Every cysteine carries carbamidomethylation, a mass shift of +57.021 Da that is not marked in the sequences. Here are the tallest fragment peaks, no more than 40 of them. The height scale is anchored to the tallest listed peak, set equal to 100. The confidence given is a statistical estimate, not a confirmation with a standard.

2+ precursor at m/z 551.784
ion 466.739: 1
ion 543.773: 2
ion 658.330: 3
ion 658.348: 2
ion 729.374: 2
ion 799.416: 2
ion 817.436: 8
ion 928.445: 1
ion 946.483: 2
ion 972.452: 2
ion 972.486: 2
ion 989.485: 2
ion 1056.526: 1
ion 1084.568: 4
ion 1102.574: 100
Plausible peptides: {"IGDAASRQER": 0.99}
Chemical formula: C43H75N17O17 | Backbone bonds with an ion: 5 of 9 | Measured neutral mass: 1101.553 Da | Order taken from the database: A4-Q8
Identified fragments: 817.436 = y7; 466.739 = y8^2; 989.485 = y9; 799.416 = b8; 928.445 = b9; 658.330 = y5-17; 729.374 = y6-17; 972.452 = y9-17; 1102.574 = prec

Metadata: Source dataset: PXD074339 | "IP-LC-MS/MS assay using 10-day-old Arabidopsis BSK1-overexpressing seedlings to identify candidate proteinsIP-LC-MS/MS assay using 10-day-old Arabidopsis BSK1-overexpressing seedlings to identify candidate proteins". Sample species: Arabidopsis thaliana. Seedling proteins extracted in sucrose/Tris buffer, anti-GFP magnetic bead immunoprecipitation, DTT reduction, iodoacetamide alkylation, trypsin digestion; Easy-nLC 1200 coupled to timsTOF Pro LC-MS/MS. Protease used: trypsin. Mass spectrometer: timsTOF Pro. Fragmentation method: CID.